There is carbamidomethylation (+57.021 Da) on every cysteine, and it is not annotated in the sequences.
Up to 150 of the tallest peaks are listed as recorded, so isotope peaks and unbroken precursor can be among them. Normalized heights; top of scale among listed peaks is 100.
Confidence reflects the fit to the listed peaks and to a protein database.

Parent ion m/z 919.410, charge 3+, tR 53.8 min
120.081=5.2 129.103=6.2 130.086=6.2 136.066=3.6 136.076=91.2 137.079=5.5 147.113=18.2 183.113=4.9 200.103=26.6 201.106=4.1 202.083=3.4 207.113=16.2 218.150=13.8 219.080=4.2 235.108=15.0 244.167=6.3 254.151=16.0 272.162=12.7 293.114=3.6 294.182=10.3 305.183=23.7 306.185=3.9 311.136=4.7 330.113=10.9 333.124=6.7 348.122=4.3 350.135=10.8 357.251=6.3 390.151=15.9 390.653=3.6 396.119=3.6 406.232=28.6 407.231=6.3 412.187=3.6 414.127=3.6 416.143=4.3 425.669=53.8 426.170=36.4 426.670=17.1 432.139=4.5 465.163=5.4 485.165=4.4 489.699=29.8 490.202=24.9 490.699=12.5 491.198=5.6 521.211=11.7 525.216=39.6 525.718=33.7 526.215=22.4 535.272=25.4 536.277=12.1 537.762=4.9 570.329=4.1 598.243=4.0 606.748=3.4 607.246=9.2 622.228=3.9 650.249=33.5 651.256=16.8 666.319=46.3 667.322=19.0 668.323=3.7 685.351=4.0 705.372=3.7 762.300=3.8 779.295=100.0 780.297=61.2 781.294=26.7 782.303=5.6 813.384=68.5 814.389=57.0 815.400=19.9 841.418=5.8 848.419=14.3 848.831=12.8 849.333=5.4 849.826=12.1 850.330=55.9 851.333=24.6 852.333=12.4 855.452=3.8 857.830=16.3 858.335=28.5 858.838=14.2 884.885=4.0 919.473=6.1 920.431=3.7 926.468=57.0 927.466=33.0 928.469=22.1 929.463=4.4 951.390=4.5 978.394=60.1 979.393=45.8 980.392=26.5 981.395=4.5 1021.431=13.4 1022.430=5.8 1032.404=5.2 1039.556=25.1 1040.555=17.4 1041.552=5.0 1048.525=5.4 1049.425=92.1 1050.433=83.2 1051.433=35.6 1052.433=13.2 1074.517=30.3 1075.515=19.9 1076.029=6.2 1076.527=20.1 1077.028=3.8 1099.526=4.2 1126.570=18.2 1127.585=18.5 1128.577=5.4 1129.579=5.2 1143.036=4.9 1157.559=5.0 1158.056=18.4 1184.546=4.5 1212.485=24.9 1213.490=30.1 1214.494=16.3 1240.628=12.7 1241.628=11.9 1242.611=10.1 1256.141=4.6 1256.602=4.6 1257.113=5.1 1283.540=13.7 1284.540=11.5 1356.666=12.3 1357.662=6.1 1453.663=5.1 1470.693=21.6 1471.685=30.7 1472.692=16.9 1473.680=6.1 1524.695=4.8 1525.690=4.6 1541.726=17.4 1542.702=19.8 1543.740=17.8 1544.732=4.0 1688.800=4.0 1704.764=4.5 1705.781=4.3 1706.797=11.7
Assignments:
y1: 147.113
y2: 218.150
y3: 305.183
y4: 406.232
y5: 535.272
y6: 666.319
y7: 813.384
y8: 926.468
y9: 1039.556
y10: 1126.570
y11: 1240.628
y13: 1470.693
y14: 1541.726
y15: 1704.764
y1-H2O: 129.103
y1-NH3: 130.086
y13-NH3: 1453.663
y14-NH3: 1524.695
internal YAD: 350.135
internal ADDN: 416.143
internal DDNS: 432.139
internal YADD: 465.163
F immonium: 120.081
Y immonium: 136.076
Y immonium isotope: 137.079
y3 isotope: 306.185
y5 isotope: 536.277
y6 isotope: 667.322
y6 2nd isotope: 668.323
y7 isotope: 814.389
y8 isotope: 927.466
y8 2nd isotope: 928.469
y9 isotope: 1040.555
y9 2nd isotope: 1041.552
y11 isotope: 1241.628
y13 isotope: 1471.685
y13 2nd isotope: 1472.692
y14-NH3 isotope: 1525.690
y15 isotope: 1705.781
Likeliest peptide: MVEYEEAQAYADDNSLLFMETSAK at M+1 (confidence 85%)
Chemical formula: C119H179N27O44S2 | Monoisotopic mass: 2754.2041 Da | Bonds covered: 14 of 23 | Protein: Ras-related protein Rab-5B (RAB5B, P61020) | Position in protein: 142-165

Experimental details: Derived from Homo sapiens. The sample was digested using trypsin. Fragmentation mode: HCD.